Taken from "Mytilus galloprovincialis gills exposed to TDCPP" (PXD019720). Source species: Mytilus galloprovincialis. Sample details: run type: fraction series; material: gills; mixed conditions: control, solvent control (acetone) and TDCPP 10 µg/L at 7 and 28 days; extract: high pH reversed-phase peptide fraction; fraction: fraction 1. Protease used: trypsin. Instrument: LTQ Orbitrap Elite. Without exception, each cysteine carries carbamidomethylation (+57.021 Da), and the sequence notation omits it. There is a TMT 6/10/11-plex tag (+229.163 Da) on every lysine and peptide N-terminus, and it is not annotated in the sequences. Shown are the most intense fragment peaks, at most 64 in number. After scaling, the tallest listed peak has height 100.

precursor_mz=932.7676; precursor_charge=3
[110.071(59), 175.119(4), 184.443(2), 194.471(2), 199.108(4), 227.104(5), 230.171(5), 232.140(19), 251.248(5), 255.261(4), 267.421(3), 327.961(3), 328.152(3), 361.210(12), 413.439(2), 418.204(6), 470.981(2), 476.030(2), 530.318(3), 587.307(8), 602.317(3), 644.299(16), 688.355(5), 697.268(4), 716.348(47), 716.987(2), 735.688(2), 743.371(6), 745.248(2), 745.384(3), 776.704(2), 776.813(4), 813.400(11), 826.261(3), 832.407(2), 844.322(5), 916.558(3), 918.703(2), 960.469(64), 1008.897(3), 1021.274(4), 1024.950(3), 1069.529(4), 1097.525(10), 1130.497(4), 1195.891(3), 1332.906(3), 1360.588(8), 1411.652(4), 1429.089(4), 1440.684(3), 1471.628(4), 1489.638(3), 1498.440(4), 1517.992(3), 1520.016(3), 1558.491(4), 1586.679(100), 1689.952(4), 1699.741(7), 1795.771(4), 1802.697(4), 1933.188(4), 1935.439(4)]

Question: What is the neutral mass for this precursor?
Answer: 2795.281 Da, obtained as 3 × (m/z − 1.00728).

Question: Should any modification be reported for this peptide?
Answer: Modifications to report: none.

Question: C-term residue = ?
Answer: That is arginine (R).

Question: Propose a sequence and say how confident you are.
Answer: MPEEPFHIPETEEEEVPEADGR, high

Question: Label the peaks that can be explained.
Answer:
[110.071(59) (Imm-H), 175.119(4) (y1), 184.443(2) (none), 194.471(2) (none), 199.108(4) (internal PE-CO), 227.104(5) (internal PE), 230.171(5) (cleaved tag), 232.140(19) (y2), 251.248(5) (none), 255.261(4) (none), 267.421(3) (none), 327.961(3) (none), 328.152(3) (internal PET), 361.210(12) (b1), 413.439(2) (none), 418.204(6) (y4), 470.981(2) (none), 476.030(2) (none), 530.318(3) (none), 587.307(8) (b3), 602.317(3) (none), 644.299(16) (y6), 688.355(5) (a4), 697.268(4) (none), 716.348(47) (b4), 716.987(2) (none), 735.688(2) (none), 743.371(6) (y7), 745.248(2) (none), 745.384(3) (none), 776.704(2) (none), 776.813(4) (none), 813.400(11) (b5), 826.261(3) (none), 832.407(2) (none), 844.322(5) (none), 916.558(3) (none), 918.703(2) (none), 960.469(64) (b6), 1008.897(3) (none), 1021.274(4) (none), 1024.950(3) (none), 1069.529(4) (a7), 1097.525(10) (b7), 1130.497(4) (y10), 1195.891(3) (none), 1332.906(3) (none), 1360.588(8) (y12), 1411.652(4) (none), 1429.089(4) (none), 1440.684(3) (none), 1471.628(4) (y13-H2O), 1489.638(3) (y13), 1498.440(4) (none), 1517.992(3) (none), 1520.016(3) (none), 1558.491(4) (none), 1586.679(100) (y14), 1689.952(4) (none), 1699.741(7) (none), 1795.771(4) (none), 1802.697(4) (none), 1933.188(4) (none), 1935.439(4) (none)]

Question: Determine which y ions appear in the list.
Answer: y1, y2, y4, y6, y7, y10, y12, y13 and y14.